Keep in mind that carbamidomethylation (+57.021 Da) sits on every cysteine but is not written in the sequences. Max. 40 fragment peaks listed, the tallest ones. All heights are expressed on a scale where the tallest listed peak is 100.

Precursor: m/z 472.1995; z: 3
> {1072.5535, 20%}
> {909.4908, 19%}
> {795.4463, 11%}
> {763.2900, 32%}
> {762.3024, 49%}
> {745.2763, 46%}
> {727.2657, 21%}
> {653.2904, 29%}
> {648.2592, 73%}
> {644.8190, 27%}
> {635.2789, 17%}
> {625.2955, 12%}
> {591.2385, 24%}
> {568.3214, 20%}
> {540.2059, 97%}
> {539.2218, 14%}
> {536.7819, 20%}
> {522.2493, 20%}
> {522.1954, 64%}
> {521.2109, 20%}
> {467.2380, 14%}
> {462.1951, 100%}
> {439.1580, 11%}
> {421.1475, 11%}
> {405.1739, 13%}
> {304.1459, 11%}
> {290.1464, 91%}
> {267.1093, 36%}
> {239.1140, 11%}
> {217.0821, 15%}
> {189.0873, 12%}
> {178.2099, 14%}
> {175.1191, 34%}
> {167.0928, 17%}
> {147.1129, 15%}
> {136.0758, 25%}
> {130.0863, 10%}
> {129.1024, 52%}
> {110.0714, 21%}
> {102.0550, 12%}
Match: HEN(deam)GTINGEGDDR 99%
Modifications: deamidation on N3; Formula: C54H83N19O26; Calculated monoisotopic mass: 1413.5757 Da; Explained intensity: 65%; Order taken from the database: H1-E2, N3-G4
Labelled peaks: 102.0550 immonium E, 110.0714 immonium H, 175.1191 y1, 239.1140 a2, 267.1093 b2, 290.1464 y2, 405.1739 y3, 421.1475 b4-H2O, 439.1580 b4, 462.1951 y4, 522.1954 b5-H2O, 540.2059 b5, 591.2385 y5, 625.2955 a6, 635.2789 b6-H2O, 648.2592 y6, 653.2904 b6, 745.2763 y7-NH3, 762.3024 y7

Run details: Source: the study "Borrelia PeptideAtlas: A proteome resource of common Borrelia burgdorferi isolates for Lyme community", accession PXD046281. Sample: Borreliella burgdorferi. Sample conditions: run type: fraction series; strain: B31-5A4; extract: total proteome, high pH reversed-phase fractionation; fraction: fraction 1.